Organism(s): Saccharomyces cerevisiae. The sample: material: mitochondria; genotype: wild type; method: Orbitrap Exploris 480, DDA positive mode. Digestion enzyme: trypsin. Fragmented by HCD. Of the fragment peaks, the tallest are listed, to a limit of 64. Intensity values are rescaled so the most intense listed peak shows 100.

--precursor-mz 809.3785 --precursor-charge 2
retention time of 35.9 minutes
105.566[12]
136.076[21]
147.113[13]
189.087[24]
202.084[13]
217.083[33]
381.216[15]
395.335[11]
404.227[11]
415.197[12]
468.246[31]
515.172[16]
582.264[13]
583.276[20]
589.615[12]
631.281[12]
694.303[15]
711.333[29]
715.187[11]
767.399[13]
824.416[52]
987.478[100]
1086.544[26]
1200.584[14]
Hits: {"SESNNVYLQDSSFK": 0.99}
Mods: none
Theoretical neutral mass: 1616.7318 Da
Mass error: +6.6 ppm
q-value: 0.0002
Neutral mass: 1616.742 Da
Residues whose order the peaks leave open: S1-E2, S3-N4, S12-F13
Fragment matches: immonium Y = 136.076, y1 = 147.113, a2 = 189.087, internal SN = 202.084, b2 = 217.083, y3 = 381.216, internal SNNV = 415.197, y4 = 468.246, b5-NH3 = 515.172, y5 = 583.276, y6-NH3 = 694.303, y6 = 711.333, y7 = 824.416, y8 = 987.478, y9 = 1086.544, y10 = 1200.584